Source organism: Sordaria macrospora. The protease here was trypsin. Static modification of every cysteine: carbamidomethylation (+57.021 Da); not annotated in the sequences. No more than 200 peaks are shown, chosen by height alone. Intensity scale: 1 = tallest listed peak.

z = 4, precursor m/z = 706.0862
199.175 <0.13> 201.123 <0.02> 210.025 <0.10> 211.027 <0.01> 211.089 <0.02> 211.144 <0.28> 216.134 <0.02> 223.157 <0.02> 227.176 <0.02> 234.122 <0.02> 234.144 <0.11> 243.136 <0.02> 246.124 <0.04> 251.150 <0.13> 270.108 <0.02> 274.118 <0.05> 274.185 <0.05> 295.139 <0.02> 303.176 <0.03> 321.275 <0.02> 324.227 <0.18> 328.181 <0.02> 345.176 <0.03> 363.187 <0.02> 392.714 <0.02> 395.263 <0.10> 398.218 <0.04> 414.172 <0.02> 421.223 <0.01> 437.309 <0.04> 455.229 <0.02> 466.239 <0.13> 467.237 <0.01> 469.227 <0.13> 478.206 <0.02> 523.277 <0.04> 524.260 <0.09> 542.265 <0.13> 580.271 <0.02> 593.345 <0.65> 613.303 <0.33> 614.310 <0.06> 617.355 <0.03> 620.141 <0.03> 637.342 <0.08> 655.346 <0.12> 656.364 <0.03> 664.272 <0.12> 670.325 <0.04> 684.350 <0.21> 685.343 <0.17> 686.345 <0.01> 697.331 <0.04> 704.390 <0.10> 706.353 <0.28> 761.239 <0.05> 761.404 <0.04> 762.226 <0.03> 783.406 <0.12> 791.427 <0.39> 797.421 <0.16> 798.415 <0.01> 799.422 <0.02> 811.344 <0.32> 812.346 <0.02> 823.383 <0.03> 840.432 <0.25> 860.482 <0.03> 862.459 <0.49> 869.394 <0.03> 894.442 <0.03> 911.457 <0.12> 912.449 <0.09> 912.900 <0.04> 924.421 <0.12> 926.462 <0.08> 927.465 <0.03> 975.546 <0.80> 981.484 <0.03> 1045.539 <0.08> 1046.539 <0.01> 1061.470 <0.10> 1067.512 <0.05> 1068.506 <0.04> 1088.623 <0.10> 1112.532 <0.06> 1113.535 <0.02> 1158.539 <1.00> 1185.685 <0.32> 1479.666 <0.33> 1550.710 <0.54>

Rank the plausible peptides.
IHFGSIQGASSWASSFPHIFGEDESK (prob. 99%)

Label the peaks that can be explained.
1158.539 [y10], 1550.710 [y14], 1479.666 [y13], 811.344 [y7], 840.432 [b8], 542.265 [b5], 251.150 [b2], 655.346 [b6], 664.272 [y6], 911.457 [b9], 924.421 [y8], 783.406 [b7], 234.144 [y2], 1061.470 [y9], 524.260 [b5-H2O], 637.342 [b6-H2O], 1067.512 [b11-H2O], 274.118 [SW internal], 246.124 [SW-CO internal], 398.218 [b3], 894.442 [b9-NH3], 981.484 [b10-NH3], 345.176 [y3-H2O], 823.383 [b16-H2O^2+], 478.206 [y4], 455.229 [b4], 223.157 [a2], 201.123 [SI internal], 363.187 [y3], 328.181 [b6^2+], 216.134 [y2-H2O], 812.346 [y7 iso1]
Likely also present: LLPILASSETLVR, charge 2, m/z 706.43; its peaks: 227.176 [b2], 274.185 [y2], 324.227 [b3], 437.309 [b4], 617.355 [y5], 704.390 [y6], 862.459 [y8], 975.546 [y9], 1088.623 [y10], 1185.685 [y11]